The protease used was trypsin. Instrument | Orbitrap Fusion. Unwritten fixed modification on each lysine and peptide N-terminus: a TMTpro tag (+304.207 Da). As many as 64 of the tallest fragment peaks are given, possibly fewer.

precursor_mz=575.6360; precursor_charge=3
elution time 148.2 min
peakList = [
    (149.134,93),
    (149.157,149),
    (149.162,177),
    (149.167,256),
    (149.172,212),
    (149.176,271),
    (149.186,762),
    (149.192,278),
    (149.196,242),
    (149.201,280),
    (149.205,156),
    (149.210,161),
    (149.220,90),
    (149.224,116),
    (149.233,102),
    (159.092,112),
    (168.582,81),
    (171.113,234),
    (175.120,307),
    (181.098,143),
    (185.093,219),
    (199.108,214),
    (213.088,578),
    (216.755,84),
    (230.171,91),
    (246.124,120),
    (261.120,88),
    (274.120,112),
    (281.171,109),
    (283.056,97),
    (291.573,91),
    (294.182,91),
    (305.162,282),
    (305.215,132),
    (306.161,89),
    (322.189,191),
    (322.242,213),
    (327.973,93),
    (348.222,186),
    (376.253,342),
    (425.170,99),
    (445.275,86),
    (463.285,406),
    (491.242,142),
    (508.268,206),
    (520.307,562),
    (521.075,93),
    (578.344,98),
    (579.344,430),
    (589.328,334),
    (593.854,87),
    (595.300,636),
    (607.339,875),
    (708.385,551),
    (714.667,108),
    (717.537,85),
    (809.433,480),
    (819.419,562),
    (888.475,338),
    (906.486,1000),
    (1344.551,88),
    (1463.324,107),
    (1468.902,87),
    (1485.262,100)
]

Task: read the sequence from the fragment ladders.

For precursor m/z 575.6360 and charge 3+: neutral mass 1723.886 Da.

The y ions, taken from the C-terminus, build up from water plus a proton (19.018):
y1 175.120: +156.102 = R
y2 322.189: +147.069 = F
y3 508.268: +186.079 = W
y4 595.300: +87.032 = S
y5 708.385: +113.085 = L/I
y6 809.433: +101.048 = T
y7 906.486: +97.053 = P
Whole peptide (MH+) minus the last y ion: 818.41 = an unread stretch

b ladder (N-terminus first), start = proton (1.007):
b1 376.253: +375.246 = A with the terminal +304.21
b2 463.285: +87.032 = S
b3 520.307: +57.022 = G
b4 607.339: +87.032 = S
b6 819.419: +212.080 = a gap, perhaps D + P

From these steps alone: ASGS<212.080>PTLSWFR. Read L as L or I.

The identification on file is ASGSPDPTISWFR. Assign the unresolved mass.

PD accounts for the 212.080 gap (calc. 212.080).
Calculated mass 1723.885 Da; observed 1723.886 Da.

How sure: 99%
Fragment annotation:
- 159.09: imm W
- 171.11: internal PT-CO
- 175.12: y1
- 181.10: internal PT-H2O
- 185.09: internal SP
- 199.11: internal PT
- 213.09: internal PD
- 246.12: y3-NH3 2+
- 274.12: internal SW
- 305.16: y2-NH3
- 305.22: intact tag
- 322.19: y2
- 376.25: b1
- 445.28: b2-H2O
- 463.29: b2
- 491.24: y3-NH3
- 508.27: y3
- 520.31: b3
- 579.34: a4
- 589.33: b4-H2O
- 595.30: y4
- 607.34: b4
- 708.39: y5
- 809.43: y6
- 819.42: b6
- 888.48: y7-H2O
- 906.49: y7